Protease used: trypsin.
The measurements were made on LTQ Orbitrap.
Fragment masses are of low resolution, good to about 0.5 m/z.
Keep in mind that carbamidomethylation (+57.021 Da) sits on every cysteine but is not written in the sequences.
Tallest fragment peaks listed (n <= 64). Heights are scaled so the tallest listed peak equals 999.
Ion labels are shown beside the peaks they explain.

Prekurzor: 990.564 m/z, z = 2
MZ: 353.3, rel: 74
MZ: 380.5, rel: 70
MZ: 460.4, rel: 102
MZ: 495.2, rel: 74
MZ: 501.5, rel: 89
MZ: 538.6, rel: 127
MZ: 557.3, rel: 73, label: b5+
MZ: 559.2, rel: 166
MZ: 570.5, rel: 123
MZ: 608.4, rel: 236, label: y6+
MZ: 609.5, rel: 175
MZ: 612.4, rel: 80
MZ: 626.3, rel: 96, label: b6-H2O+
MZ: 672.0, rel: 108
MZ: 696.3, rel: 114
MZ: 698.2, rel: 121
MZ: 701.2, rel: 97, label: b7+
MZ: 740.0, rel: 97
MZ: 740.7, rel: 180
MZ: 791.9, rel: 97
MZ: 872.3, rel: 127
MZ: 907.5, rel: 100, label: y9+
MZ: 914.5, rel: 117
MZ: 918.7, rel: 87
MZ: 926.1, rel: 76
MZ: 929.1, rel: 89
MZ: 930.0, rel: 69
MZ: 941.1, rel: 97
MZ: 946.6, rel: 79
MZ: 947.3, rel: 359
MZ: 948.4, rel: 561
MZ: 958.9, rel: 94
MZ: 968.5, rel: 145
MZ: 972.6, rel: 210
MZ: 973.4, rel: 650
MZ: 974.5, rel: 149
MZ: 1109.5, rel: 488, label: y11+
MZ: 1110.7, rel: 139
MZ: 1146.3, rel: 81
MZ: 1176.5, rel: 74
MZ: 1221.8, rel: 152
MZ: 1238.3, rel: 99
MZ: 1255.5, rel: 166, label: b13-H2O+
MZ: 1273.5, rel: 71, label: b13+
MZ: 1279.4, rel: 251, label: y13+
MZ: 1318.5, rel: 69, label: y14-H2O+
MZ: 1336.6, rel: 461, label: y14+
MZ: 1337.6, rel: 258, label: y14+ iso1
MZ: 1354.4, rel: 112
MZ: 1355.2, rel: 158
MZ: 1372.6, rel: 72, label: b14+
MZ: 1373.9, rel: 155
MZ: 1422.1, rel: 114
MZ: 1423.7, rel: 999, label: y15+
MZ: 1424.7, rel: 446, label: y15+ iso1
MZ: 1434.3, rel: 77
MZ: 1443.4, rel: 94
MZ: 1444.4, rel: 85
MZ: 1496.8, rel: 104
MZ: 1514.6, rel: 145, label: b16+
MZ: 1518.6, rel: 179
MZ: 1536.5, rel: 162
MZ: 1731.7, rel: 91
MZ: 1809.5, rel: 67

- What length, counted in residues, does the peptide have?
  Peptide length = 20 residues.

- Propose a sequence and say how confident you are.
  IGCLLSGGLDSSLVAASLLK[Label:13C(6)] (prob. 0.99)

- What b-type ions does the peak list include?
  b5, b7, b13, b14 and b16.

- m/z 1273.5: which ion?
  For m/z 1273.5, the assignment is b13+: the first 13 residues (IGCLLSGGLDSSL), charge 1+.